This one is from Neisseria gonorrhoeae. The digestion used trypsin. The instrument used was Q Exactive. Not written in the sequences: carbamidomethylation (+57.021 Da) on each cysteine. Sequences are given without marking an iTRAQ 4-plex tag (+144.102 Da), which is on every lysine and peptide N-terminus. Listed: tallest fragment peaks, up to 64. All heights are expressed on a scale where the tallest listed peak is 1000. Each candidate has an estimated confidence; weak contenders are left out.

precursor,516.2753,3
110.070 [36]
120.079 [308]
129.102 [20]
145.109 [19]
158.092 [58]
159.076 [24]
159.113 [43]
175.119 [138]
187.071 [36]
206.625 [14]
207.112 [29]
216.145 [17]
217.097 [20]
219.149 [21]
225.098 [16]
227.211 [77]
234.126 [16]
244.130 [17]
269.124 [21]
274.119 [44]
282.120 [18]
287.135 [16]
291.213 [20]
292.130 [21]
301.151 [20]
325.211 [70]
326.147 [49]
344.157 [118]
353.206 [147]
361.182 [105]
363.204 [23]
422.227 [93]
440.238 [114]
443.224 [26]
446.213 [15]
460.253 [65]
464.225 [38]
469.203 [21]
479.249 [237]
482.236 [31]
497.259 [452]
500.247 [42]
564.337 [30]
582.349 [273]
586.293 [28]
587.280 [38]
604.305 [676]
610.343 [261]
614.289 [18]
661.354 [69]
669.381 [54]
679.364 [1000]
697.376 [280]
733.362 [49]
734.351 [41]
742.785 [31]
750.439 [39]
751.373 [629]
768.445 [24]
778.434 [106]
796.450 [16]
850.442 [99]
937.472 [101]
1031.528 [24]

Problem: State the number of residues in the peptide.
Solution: Residues: 14.

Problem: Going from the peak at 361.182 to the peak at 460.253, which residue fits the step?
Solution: Peak-to-peak difference 99.071; matches valine (V), residue mass 99.068.

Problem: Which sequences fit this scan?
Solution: AHSGLSVFSGVGER [99%]

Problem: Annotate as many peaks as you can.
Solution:
110.070,immonium H
120.079,immonium F
145.109,intact tag
158.092,y1-NH3
159.076,int(GE-CO)
175.119,y1
187.071,int(GE)
216.145,b1
225.098,int(HS)
244.130,int(SGV)
274.119,int(FSG-H2O)
282.120,int(HSG)
287.135,y2-NH3
292.130,int(FSG)
301.151,int(SGVG)
325.211,a2
344.157,y3-NH3
353.206,b2
361.182,y3
422.227,b3-H2O
440.238,b3
443.224,y4-NH3
460.253,y4
479.249,b4-H2O
497.259,b4
500.247,y5-NH3
582.349,a5
586.293,y6-H2O
587.280,y6-NH3
604.305,y6
610.343,b5
669.381,a6
679.364,b6-H2O
697.376,b6
733.362,y7-H2O
734.351,y7-NH3
751.373,y7
768.445,a7
778.434,b7-H2O
796.450,b7
850.442,y8
937.472,y9

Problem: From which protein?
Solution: ATP synthase subunit beta (atpD, Q5F4Z0), residues 168 to 181.

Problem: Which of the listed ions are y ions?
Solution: y1, y3, y4, y6, y7, y8 and y9.